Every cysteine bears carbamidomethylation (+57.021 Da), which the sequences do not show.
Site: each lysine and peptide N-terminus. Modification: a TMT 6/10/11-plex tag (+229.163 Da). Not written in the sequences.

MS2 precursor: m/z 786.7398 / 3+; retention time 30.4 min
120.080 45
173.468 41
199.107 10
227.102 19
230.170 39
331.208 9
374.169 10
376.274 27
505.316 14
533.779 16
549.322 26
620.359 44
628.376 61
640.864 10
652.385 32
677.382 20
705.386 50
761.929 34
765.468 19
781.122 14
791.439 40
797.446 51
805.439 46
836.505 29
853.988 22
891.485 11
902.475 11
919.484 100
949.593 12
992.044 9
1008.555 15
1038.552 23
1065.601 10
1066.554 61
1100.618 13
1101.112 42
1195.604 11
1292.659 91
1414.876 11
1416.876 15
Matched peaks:
  919.484 b7
  1066.554 b8
  628.376 y6
  805.439 b6
  120.080 immonium F
  620.359 b4
  791.439 y7
  230.170 whole tag
  549.322 b3
  1038.552 a8
  677.382 b5
  227.102 int PE
  902.475 y8-NH3
  891.485 a7
  1195.604 y10
  374.169 int FPE
  199.107 int PE-CO
  331.208 y3
Best hit: VGYAGQNFPEFQYPSIVGR 0.98
Calculated monoisotopic mass: 2357.2007 Da
Precursor mass error: -1.3 ppm
Share of listed intensity explained: 50%
Bond coverage: 10 of 18
Species: Chaetomium thermophilum
Measured neutral mass: 2357.198 Da
Order taken from the database: V1-Y3, E10-Q12, P14-I16, V17-R19

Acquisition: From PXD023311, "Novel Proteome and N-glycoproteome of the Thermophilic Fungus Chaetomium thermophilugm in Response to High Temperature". Sample: Thermochaetoides thermophila. Sample details: strain: CGMCC 3.17990; material: mycelium; medium: CCM medium; time: 3 days growth; temperature: 30, 50 and 55 °C mixed in one TMT set; fraction: 1. Proteins were cut into peptides with trypsin. MS2 spectra: HCD, acquired on Q Exactive Plus.